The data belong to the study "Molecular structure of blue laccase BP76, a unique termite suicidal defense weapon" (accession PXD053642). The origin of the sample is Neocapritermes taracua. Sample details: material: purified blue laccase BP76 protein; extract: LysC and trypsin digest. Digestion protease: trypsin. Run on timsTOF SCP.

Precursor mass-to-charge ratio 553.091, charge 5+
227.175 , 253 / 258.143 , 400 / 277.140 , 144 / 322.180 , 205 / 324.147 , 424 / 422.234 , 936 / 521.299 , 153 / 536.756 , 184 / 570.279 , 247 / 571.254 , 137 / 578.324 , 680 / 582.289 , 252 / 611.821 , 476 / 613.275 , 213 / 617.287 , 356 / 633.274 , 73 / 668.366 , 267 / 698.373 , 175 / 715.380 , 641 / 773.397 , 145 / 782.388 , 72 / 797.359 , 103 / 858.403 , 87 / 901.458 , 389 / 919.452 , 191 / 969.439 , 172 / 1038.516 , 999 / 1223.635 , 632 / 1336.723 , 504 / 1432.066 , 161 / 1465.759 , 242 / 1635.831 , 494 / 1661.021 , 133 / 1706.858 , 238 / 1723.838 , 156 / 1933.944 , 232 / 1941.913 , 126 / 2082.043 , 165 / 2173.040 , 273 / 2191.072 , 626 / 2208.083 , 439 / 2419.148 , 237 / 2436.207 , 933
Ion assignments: y3 422.234, y4 521.299, y5 578.324, y6 715.380, y7 901.458, y8 1038.516, y10 2+ 611.821, y11 2+ 668.366, y14 1635.831, y15 1706.858, y16 2+ 919.452, y19 2208.083, y21 2436.207, b2 227.175, y2-NH3 258.143, y19-NH3 2191.072, y21-NH3 2419.148
Proposed sequence: IIVDLQNKMAGNELAIHWHGVFQK (prob. 99%)
Molecular formula: C126H197N35O33S
Monoisotopic mass: 2760.4534 Da
Explained intensity: 60%
Bonds covered: 14 of 23
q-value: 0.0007
Source protein: Laccase BP76 (A0A0S3AND7)
Observed mass: 2760.419 Da